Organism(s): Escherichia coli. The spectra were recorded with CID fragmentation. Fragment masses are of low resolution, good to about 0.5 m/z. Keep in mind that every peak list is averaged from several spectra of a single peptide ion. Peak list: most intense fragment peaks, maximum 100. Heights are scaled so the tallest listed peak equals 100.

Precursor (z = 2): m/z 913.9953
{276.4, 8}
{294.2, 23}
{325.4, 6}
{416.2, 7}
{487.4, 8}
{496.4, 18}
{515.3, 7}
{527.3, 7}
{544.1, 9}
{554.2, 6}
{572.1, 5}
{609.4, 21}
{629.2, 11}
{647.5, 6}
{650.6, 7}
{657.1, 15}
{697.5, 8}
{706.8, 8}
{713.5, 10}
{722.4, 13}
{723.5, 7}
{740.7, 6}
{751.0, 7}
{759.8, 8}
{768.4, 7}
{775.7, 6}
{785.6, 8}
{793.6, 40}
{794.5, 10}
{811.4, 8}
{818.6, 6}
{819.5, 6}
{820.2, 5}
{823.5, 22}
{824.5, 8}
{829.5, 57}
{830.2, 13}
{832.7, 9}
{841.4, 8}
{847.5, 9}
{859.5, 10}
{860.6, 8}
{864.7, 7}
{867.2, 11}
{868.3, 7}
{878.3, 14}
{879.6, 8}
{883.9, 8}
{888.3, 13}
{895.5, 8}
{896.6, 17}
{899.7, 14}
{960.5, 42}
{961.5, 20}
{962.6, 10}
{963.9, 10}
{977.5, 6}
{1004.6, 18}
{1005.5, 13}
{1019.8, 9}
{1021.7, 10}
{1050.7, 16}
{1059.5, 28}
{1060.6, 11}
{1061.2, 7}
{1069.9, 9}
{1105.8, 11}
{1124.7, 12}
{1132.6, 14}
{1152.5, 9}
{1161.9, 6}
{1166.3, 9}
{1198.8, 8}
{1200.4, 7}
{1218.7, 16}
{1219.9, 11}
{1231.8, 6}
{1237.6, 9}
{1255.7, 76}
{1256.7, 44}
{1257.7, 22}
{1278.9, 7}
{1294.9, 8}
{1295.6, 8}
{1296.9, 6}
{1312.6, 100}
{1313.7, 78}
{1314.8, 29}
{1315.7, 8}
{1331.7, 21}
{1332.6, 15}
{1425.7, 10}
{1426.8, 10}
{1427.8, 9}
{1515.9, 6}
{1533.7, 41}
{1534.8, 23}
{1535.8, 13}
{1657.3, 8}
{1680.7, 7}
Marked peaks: 294.2 y2; 496.4 y4; 609.4 y5; 722.4 y6; 823.5 y7; 960.5 y8; 1059.5 y9; 1255.7 y11; 1312.6 y12; 657.1 y12^2; 1425.7 y13; 713.5 y13^2; 793.6 y14^2; 515.3 b5; 572.1 b6; 768.4 b8; 1004.6 b10; 1218.7 b12; 1331.7 b13; 1533.7 b15; 1680.7 b16; 554.2 b6-H2O; 1515.9 b15-H2O; 487.4 a5; 723.5 y6 isotope; 824.5 y7 isotope; 961.5 y8 isotope; 1005.5 b10 isotope; 1060.6 y9 isotope; 1256.7 y11 isotope; 1313.7 y12 isotope; 1332.6 b13 isotope; 1426.8 y13 isotope; 1534.8 b15 isotope
Possible peptides:
- AVAC(cam)LGPVVHTLLSDFK [near certain]
Elemental formula: C83H135N21O23S
Calculated monoisotopic mass: 1825.9760 Da
Matched intensity: 54%
Bond coverage: 12 of 16
From protein: Esterase FrsA (frsA, P04335)
Taxon: Escherichia coli